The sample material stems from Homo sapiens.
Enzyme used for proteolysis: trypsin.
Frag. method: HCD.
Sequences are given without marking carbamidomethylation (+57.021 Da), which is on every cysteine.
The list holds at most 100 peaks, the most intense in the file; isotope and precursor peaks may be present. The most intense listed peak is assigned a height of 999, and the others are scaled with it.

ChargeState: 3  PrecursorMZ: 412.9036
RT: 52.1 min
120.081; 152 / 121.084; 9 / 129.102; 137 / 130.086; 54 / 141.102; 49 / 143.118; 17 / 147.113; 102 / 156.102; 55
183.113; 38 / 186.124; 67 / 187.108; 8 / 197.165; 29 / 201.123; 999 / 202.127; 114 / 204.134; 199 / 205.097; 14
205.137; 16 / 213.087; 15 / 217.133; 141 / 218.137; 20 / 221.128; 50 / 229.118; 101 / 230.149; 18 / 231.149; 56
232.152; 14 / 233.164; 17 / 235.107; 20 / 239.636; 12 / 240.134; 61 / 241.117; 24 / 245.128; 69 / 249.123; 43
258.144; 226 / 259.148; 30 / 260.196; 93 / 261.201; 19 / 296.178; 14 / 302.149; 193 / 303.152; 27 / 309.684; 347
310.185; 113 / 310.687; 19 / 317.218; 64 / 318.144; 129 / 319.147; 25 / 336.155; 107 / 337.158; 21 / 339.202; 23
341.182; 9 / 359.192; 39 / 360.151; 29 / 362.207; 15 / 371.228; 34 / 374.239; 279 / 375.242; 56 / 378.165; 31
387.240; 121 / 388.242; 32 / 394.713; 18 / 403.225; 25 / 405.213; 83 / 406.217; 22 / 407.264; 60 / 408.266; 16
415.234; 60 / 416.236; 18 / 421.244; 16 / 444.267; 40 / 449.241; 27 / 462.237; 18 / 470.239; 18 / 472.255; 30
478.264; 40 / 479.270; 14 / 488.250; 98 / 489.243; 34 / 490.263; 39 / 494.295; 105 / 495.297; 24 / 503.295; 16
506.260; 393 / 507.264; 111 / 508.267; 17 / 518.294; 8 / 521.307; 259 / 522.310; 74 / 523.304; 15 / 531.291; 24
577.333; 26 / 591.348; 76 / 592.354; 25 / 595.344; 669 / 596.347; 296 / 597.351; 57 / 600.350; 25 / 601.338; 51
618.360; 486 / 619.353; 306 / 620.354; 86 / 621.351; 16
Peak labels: 120.081 (immonium F), 121.084 (immonium F 13C), 129.102 (y1-H2O), 130.086 (y1-NH3), 147.113 (y1), 186.124 (y2-H2O), 187.108 (y2-NH3), 204.134 (y2), 205.097 (internal FG), 205.137 (y2 13C), 217.133 (internal PF-CO), 218.137 (internal PF-CO 13C), 221.128 (internal TF-CO), 230.149 (a2), 240.134 (b2-H2O), 241.117 (b2-NH3), 245.128 (internal PF), 249.123 (internal TF), 258.144 (b2), 259.148 (b2 13C), 302.149 (internal PFG), 303.152 (internal PFG 13C), 309.684 (y6++), 310.185 (y6++ 13C), 310.687 (y6++ 13C2), 317.218 (y3), 341.182 (b3-H2O), 359.192 (b3), 362.207 (internal TFI), 374.239 (y4), 375.242 (y4 13C), 378.165 (internal ETF), 415.234 (internal IPFG), 416.236 (internal IPFG 13C), 472.255 (internal PFGIG), 478.264 (a4), 479.270 (a4 13C), 488.250 (b4-H2O), 506.260 (b4), 507.264 (b4 13C), 508.267 (b4 13C2), 521.307 (y5), 522.310 (y5 13C), 601.338 (b5-H2O), 618.360 (y6)
Best match: KETFIPFGIGK
Estimated confidence: 0.99
Modifications: none
Molecular formula: C60H93N13O15
Theoretical neutral mass: 1235.6914 Da
Precursor mass error: -2.0 ppm
Share of listed intensity explained: 49%
Bonds covered: 9 of 10
Protein match: Cytochrome P450 2U1 (CYP2U1, Q7Z449)
Position in protein: 477-487
Protein's organism: Homo sapiens
Precursor neutral mass: 1235.689 Da